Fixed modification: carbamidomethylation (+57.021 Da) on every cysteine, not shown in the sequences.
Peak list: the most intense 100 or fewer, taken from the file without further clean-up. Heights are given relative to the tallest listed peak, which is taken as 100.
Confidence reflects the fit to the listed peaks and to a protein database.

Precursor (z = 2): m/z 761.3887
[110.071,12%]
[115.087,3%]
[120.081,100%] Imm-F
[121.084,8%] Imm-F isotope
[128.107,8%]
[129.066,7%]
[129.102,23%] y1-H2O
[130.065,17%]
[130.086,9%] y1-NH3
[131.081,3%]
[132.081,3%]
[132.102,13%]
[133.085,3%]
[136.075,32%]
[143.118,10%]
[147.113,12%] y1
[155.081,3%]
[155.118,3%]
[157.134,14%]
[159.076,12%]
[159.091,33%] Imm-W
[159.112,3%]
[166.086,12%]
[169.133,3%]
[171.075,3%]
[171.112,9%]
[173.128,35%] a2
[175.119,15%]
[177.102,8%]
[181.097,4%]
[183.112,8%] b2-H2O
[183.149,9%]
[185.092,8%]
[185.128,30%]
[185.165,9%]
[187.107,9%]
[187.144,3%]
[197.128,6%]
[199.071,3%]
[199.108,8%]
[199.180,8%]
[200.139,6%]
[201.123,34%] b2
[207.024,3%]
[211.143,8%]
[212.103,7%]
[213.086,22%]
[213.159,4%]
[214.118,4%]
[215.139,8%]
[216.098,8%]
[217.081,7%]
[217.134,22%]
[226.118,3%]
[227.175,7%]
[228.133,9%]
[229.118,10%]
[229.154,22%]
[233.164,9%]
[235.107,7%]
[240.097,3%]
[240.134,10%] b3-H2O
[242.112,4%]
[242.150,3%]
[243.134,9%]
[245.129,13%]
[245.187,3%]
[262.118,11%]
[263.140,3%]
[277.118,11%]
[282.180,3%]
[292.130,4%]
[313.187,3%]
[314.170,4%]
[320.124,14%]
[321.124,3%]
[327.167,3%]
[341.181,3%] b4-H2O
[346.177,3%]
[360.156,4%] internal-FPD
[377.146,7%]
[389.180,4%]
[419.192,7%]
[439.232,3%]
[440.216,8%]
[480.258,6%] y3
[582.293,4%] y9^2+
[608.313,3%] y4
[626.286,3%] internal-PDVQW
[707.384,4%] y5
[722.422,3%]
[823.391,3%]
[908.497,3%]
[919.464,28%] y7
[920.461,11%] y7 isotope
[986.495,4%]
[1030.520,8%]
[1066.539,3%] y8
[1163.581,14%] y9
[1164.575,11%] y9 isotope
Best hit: VTGTPFPDVQWFK (prob. 0.99)
PTMs: none
Error: -2.3 ppm
Share of listed intensity explained: 38%
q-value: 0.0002
Neutral mass: 1520.763 Da
Stretches of unproven order: V1-T2, G3-T4, P7-D8, W11-F12

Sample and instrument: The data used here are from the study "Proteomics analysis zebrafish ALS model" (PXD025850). The sample was taken from Danio rerio. Proteolytic enzyme: trypsin. Instrument = Q Exactive.